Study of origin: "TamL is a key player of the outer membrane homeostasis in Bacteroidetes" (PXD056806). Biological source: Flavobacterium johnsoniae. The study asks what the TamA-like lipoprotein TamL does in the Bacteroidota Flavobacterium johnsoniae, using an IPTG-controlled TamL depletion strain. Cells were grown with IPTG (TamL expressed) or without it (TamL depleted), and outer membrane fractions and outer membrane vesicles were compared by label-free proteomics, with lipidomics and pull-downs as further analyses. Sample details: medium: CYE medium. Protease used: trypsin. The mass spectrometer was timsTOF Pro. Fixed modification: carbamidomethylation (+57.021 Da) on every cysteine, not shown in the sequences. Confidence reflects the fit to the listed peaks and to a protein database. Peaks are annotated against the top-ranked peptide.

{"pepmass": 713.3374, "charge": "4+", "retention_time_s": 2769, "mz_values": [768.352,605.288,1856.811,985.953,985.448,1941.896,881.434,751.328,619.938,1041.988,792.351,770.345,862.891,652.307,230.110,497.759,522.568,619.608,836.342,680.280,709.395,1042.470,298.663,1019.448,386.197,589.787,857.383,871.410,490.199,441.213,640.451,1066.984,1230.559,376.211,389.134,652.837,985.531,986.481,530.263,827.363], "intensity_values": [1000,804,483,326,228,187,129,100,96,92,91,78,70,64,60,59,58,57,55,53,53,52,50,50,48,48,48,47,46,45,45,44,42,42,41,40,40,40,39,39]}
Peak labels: 605.288 is y6+ | 768.352 is y7+ +Y | 881.434 is y8+ +I | 441.213 is y8++ | 497.759 is y9++ +L | 298.663 is b6++ | 709.395 is b7+ +L | 792.351 is b15++ | 871.410 is b17++ +SA | 1856.811 is b18+ +D | 619.608 is b18+++ | 985.448 is b19++ +L | 1041.988 is b20++ +I | 530.263 is y5-H2O+ | 751.328 is y7-NH3+ | 652.307 is b13-H2O++ | 827.363 is b16-NH3++ | 862.891 is b17-NH3++ | 619.938 is b18+++ M+1 | 985.953 is b19++ M+1
Sequence: TAASHKLDHSEGSFDSADLIYGGDTQK (confidence 90%)
Modified residues: none
Monoisotopic mass: 2849.3104 Da
Precursor mass error: +3.5 ppm
Backbone bonds with an ion: 8 of 26
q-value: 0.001
Source protein: RagB/SusD domain protein (Fjoh_0404, A5FMX2)
Residues: 183-209
Protein's organism: Flavobacterium johnsoniae
Residues the ladder does not order: T1-K6, D8-D15, S16-A17, G22-K27